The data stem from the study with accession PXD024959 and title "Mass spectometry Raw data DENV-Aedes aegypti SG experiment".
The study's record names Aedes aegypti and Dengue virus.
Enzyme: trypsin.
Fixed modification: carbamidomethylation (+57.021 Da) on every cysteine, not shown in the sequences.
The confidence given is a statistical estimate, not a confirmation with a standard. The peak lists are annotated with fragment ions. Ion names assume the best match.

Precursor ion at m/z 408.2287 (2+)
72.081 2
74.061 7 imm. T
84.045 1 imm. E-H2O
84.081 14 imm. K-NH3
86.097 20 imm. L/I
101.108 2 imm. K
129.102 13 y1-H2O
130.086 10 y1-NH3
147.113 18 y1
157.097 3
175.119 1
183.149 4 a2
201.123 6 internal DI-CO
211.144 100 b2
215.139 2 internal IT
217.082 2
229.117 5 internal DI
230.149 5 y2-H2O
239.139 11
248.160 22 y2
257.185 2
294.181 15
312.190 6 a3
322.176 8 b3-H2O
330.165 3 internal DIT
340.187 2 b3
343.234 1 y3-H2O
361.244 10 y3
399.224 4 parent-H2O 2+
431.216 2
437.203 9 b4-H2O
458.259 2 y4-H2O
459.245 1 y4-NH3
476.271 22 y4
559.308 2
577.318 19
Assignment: IPEDITK, high
Modifications: none
Monoisotopic mass: 814.4436 Da
Intensity explained: 83%
Backbone bonds with an ion: 5 of 6